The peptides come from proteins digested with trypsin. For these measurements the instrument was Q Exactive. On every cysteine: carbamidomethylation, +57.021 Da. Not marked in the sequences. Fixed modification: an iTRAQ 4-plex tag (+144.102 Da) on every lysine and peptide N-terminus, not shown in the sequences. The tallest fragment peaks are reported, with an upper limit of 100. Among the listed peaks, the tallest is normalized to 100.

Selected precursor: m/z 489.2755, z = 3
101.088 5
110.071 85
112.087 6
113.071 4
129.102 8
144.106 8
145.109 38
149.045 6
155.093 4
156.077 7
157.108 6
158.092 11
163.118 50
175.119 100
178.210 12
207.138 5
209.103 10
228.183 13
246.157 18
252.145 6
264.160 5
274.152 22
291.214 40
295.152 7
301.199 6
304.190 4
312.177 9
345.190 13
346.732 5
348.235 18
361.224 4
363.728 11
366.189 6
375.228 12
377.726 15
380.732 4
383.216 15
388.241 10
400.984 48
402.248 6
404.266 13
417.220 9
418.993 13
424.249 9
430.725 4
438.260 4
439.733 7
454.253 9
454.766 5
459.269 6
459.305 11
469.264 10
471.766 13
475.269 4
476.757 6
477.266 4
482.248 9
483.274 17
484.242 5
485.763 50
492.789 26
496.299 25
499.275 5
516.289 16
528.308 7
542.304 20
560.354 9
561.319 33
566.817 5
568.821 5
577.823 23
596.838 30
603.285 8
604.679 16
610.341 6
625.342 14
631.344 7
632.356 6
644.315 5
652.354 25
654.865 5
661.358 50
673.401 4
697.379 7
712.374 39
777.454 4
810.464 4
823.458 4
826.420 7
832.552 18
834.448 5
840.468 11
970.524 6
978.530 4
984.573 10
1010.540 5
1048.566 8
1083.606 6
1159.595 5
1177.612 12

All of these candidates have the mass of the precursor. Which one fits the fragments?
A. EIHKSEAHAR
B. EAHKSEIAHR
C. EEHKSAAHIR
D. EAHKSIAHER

Best fit: B

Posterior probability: 0.99
Ions assigned: 175.119 is y1; 312.177 is y2; 383.216 is y3; 496.299 is y4; 625.342 is y5; 712.374 is y6; 984.573 is y7; 492.789 is y7++; 561.319 is y8++; 596.838 is y9++; 274.152 is b1; 345.190 is b2; 482.248 is b3; 377.726 is b4++; 970.524 is b6; 485.763 is b6++; 1083.606 is b7; 542.304 is b7++; 577.823 is b8++; 157.108 is y1-H2O; 158.092 is y1-NH3; 295.152 is y2-NH3; 366.189 is y3-NH3; 476.757 is b6-H2O++; 568.821 is b8-H2O++; 246.157 is a1; 454.253 is a3; 483.274 is precursor-H2O+++; 209.103 is AH internal; 110.071 is imm H; 112.087 is imm R-NH3; 145.109 is tag ion